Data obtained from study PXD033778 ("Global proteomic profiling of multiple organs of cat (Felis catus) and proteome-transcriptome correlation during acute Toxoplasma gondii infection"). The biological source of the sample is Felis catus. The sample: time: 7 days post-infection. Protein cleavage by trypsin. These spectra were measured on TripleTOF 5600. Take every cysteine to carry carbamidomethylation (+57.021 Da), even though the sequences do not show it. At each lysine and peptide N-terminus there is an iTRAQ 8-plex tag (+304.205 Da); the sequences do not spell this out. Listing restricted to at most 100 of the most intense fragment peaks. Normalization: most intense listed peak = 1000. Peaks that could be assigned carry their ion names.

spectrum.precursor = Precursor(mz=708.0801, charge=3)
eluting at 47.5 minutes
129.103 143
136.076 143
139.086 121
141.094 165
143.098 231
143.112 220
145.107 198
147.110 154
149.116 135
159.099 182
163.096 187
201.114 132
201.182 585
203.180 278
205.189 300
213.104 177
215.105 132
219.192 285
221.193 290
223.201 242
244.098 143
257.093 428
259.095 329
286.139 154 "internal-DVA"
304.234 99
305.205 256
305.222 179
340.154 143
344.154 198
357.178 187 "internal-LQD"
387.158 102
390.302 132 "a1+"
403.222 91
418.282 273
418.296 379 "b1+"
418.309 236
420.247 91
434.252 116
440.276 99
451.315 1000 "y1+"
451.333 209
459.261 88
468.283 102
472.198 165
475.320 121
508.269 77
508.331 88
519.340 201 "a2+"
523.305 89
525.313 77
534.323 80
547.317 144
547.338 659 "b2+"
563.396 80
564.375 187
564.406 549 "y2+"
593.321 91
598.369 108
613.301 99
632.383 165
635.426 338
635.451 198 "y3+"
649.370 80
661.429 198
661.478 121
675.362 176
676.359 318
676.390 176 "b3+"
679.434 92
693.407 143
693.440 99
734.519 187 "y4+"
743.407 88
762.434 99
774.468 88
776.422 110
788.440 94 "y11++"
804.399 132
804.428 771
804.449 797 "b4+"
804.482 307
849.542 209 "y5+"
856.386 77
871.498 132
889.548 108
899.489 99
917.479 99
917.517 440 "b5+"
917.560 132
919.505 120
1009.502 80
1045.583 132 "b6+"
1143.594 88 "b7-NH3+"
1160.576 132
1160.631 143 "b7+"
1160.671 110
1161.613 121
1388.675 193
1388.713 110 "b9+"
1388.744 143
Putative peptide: LEEQLQDLDVALK (confidence 99%)
Mods: only the fixed ones
Elemental formula: C80[13C]14H160N22[15N]2O30
Intensity explained: 30%
Organism: Felis catus